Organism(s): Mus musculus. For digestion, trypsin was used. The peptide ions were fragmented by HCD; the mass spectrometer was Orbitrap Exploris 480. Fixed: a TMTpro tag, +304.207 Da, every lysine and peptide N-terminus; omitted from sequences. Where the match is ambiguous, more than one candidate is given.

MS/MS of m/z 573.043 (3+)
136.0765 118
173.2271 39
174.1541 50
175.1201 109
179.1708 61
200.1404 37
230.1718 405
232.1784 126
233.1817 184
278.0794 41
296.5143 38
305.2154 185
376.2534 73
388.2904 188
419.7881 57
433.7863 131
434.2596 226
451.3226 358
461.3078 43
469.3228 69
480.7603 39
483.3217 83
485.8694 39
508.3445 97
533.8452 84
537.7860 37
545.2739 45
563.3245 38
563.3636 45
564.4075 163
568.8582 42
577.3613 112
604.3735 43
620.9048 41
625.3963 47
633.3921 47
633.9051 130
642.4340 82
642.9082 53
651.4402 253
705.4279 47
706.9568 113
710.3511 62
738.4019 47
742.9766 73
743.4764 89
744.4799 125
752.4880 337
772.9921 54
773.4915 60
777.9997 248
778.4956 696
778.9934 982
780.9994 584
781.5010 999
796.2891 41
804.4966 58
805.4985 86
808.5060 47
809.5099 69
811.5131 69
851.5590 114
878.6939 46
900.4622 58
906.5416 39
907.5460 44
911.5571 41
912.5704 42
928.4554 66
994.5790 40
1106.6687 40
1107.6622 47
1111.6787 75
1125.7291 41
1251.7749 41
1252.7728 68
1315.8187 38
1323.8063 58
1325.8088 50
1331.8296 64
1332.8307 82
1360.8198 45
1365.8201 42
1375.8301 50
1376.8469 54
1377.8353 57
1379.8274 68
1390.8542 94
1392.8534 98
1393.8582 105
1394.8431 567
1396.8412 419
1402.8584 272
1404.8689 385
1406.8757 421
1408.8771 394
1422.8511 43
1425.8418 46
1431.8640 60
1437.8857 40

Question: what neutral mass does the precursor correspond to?
The value is 1716.107 Da, the product of (m/z − 1.00728) and 3.

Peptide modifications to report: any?
Modifications to report: none.

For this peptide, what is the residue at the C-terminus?
K (lysine).

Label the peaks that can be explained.
451.3226,y1+
564.4075,y2+
651.4402,y3+
752.4880,y4+
851.5590,y5+
642.4340,y6++
434.2596,b1+
433.7863,b2++
483.3217,b3++
533.8452,b4++
577.3613,b5++
633.9051,b6++
625.3963,b6-NH3++
305.2154,intact tag

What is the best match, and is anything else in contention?
1) EKVTSLK	0.99